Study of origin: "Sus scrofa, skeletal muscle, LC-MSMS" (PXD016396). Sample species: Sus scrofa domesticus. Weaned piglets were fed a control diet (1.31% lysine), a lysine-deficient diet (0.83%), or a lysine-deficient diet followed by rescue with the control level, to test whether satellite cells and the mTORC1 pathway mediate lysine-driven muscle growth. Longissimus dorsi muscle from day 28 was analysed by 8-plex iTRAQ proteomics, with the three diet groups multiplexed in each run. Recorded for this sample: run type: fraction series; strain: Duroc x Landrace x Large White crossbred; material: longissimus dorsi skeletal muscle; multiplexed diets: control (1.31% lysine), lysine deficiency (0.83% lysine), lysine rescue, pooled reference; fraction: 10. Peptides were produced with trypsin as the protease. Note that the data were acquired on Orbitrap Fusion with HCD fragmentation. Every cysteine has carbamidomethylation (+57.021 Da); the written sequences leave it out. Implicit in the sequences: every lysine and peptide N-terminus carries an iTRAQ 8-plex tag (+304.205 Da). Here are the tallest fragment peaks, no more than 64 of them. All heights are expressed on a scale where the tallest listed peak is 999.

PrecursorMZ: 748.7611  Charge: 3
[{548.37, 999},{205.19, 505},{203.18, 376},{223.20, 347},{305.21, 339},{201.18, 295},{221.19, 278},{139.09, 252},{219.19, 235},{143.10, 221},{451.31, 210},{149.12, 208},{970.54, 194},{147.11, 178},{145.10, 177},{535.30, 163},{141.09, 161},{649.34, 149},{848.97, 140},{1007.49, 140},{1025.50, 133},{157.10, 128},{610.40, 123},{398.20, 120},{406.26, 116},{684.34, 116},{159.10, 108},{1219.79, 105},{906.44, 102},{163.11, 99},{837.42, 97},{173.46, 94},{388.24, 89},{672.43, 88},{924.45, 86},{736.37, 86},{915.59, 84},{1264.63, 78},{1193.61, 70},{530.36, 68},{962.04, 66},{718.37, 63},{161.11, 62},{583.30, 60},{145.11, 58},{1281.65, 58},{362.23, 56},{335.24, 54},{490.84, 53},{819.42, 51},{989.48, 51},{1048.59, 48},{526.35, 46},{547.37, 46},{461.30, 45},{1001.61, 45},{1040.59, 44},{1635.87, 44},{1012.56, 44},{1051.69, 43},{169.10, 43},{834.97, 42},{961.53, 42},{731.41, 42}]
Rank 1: TENSTSTPAAKPK
Confidence: 0.99
Modifications: only the fixed ones; Explained intensity: 36%; Bond coverage: 11 of 12; Protein match: Histone H1.0 (H1-0, A0A8D1FQW2); Position in protein: 2-14; Neutral mass: 2243.261 Da; Residues whose order the peaks leave open: P8-A9
Assignments:
mz,ion
406.26,b1
451.31,y1
490.84,y3²⁺
526.35,y4²⁺
530.36,y2-H2O
535.30,b2
548.37,y2
610.40,y6²⁺
649.34,b3
672.43,internal PAAK
718.37,b4-H2O
736.37,b4
819.42,b5-H2O
837.42,b5
848.97,b11²⁺
906.44,b6-H2O
924.45,b6
1007.49,b7-H2O
1025.50,b7
1051.69,y4
1219.79,y6
1264.63,b10